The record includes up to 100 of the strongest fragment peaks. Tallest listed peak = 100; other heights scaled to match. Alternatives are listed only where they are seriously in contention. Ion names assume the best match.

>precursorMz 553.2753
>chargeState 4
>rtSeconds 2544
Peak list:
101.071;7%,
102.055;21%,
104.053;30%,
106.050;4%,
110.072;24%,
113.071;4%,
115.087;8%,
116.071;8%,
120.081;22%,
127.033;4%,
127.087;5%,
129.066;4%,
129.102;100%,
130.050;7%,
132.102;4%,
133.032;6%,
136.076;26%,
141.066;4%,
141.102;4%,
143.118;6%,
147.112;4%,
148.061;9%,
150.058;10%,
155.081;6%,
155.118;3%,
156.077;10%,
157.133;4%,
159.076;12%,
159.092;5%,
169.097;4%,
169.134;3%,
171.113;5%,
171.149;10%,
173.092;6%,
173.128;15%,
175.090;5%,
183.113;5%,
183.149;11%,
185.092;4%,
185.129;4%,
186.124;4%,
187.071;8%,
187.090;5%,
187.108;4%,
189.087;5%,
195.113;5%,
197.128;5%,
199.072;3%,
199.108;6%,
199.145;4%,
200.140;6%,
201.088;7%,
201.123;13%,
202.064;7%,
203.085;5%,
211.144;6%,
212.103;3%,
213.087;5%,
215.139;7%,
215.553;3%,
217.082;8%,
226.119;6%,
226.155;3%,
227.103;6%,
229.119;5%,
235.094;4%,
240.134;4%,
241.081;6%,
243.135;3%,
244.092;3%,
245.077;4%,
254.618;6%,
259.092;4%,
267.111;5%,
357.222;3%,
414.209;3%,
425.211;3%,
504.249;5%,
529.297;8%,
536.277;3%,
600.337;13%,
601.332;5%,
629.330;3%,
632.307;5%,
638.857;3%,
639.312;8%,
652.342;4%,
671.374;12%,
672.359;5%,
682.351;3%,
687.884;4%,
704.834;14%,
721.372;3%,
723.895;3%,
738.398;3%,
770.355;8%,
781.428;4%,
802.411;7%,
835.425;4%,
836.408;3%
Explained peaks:
106.050	y1 +S
835.425	y7
639.312	y11^2
704.834	y12^2 +M
770.355	y13^2 +M
200.140	b2 +KA
529.297	b5 +ITD
600.337	b6 +A
671.374	b7 +A
802.411	b8 +M
189.087	y2-H2O
183.113	b2-NH3
101.071	immonium Q
102.055	immonium E
104.053	immonium M
ID: KAITDAAMMAEELKKEQDTS, probability 90%
Modifications: none; Chemical formula: C91H156N24O35S2; Precursor error: +5.2 ppm; Explained intensity: 20%; Backbone bonds with an ion: 8 of 19; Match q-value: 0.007; Neutral mass: 2209.072 Da; Order not shown by the fragments: K1-A2, I3-D5, A10-L13, K14-T19

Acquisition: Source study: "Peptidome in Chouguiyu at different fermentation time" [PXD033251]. Sample: Siniperca chuatsi. Recorded for this sample: material: fermented fish (Chouguiyu); treatment: spontaneous fermentation; time: 8 days fermentation; extract: peptide extract (0.01 M HCl, ethanol deproteinised). Was there a digestion step? No, the peptides were measured without protease treatment. The measurements used Q Exactive HF as the mass spectrometer and HCD for fragmentation.